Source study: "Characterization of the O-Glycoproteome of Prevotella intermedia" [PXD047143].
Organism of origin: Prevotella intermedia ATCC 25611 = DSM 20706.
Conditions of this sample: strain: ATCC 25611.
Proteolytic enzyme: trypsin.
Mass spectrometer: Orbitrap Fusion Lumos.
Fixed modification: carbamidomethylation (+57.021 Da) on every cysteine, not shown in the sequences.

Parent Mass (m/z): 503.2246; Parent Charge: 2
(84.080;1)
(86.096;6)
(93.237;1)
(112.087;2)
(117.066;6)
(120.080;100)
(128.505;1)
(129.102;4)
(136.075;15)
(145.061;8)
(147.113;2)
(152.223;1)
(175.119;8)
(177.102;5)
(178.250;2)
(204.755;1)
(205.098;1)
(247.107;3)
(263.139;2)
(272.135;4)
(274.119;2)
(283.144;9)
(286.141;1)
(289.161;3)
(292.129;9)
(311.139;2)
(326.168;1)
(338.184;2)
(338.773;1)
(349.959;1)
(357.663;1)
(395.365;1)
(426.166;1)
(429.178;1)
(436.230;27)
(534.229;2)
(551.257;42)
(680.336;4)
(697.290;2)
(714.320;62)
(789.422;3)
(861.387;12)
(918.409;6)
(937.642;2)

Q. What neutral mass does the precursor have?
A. Applying (m/z − 1.00728) × 2 yields 1004.435 Da.

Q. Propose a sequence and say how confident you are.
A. SGFYDFNR [confident]

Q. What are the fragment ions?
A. 120.080 [imm F], 714.320 [y5], 551.257 [y4], 436.230 [y3], 136.075 [imm Y], 861.387 [y6], 292.129 [b3], 283.144 [int. FY-CO], 145.061 [b2], 175.119 [y1], 117.066 [a2], 918.409 [y7], 177.102 [int. GF-CO], 272.135 [y2-NH3], 289.161 [y2], 534.229 [y4-NH3], 274.119 [b3-H2O], 697.290 [y5-NH3], 112.087 [imm R-NH3], 311.139 [int. FY], 426.166 [int. FYD], 205.098 [int. GF], 357.663 [y5²⁺]

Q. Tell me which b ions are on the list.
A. b2 and b3.

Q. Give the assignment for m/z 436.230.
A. The signal at m/z 436.230 is annotated y3: the last 3 residues (FNR), charge 1+.

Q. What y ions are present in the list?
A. y1, y2, y3, y4, y5, y6 and y7.

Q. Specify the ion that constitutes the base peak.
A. At m/z 120.080 the ion is imm F, which denotes the immonium ion of phenylalanine.